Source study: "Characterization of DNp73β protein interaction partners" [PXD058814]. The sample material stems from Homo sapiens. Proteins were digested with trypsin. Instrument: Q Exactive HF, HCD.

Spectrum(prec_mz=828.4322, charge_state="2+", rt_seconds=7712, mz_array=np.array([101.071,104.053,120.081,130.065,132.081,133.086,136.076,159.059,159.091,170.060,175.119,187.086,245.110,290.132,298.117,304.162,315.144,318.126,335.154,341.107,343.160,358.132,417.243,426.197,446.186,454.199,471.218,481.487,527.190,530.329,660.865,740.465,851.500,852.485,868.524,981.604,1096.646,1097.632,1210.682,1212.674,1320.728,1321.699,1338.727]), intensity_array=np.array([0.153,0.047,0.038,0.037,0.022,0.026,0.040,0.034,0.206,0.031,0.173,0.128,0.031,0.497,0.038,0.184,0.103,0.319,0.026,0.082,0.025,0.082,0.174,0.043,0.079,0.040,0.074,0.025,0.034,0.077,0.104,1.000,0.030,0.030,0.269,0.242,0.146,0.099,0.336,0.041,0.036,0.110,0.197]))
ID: MWQNDLQPLLIER
Match probability: 0.99
Modifications: none | Calculated mass: 1654.8501 Da | Precursor mass error: -0.2 ppm | Explained intensity: 85% | Bonds covered: 10 of 12 | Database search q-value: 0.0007 | Organism: Homo sapiens
What each peak is: 101.071 = imm. Q, 104.053 = imm. M, 159.091 = imm. W, 175.119 = y(1), 290.132 = a(2), 304.162 = y(2), 315.144 = int WQ, 318.126 = b(2), 343.160 = int NDL, 358.132 = int QND, 417.243 = y(3), 446.186 = b(3), 471.218 = int QNDL, 530.329 = y(4), 660.865 = y(11)-H2O 2+, 740.465 = y(6), 851.500 = y(7)-NH3, 868.524 = y(7), 981.604 = y(8), 1096.646 = y(9), 1210.682 = y(10), 1320.728 = y(11)-H2O, 1321.699 = y(11)-NH3, 1338.727 = y(11)